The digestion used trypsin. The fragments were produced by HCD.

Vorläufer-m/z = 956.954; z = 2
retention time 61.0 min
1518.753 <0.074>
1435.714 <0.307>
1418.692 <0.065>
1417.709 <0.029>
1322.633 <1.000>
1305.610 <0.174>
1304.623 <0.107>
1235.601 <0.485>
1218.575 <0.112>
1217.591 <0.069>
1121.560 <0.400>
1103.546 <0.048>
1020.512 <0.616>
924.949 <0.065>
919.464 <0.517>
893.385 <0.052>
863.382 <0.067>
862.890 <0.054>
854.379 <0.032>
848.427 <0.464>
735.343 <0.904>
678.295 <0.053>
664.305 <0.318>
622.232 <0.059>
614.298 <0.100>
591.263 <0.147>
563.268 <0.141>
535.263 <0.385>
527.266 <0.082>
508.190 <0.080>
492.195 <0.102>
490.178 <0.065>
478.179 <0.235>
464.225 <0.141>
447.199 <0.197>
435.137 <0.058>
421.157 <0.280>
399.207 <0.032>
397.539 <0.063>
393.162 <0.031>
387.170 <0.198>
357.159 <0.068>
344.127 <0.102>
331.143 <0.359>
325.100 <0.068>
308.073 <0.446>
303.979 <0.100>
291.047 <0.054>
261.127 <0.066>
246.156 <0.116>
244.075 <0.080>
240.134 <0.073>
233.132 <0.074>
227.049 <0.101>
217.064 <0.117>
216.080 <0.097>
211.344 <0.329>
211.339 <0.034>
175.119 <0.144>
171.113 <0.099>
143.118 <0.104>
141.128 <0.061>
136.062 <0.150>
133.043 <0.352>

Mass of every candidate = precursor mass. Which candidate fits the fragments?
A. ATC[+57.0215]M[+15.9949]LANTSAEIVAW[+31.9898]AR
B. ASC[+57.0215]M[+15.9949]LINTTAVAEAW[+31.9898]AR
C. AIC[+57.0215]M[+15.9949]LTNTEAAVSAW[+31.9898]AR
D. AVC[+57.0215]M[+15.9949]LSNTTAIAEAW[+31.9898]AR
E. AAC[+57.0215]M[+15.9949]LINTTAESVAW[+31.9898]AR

(D)

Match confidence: very likely, 90%
Peak assignments: 1322.633 -> y12, 735.343 -> y6, 1020.512 -> y9, 919.464 -> y8, 1235.601 -> y11, 848.427 -> y7, 308.073 -> internal-C[+57.0215]M[+15.9949], 1121.560 -> y10, 535.263 -> y4, 331.143 -> b3, 133.043 -> immonium C(cam), 664.305 -> y5, 1435.714 -> y13, 421.157 -> internal-C[+57.0215]M[+15.9949]L, 478.179 -> b4, 447.199 -> y3-NH3, 1305.610 -> y12-NH3, 591.263 -> b5, 175.119 -> y1, 464.225 -> y3, 563.268 -> a5, 246.156 -> y2, 1218.575 -> y11-NH3, 1304.623 -> y12-H2O, 143.118 -> a2, 614.298 -> b6-CH4SO, 171.113 -> b2, 527.266 -> b5-CH4SO, 508.190 -> internal-C[+57.0215]M[+15.9949]LS, 1518.753 -> y14-CH4SO, 233.132 -> internal-M[+15.9949]L-CO, 1217.591 -> y11-H2O, 863.382 -> y15-NH3 2+, 261.127 -> internal-M[+15.9949]L, 924.949 -> parent-CH4SO 2+, 1418.692 -> y13-NH3, 862.890 -> y15-H2O 2+, 678.295 -> b6, 893.385 -> b8, 1103.546 -> y10-H2O, 1417.709 -> y13-H2O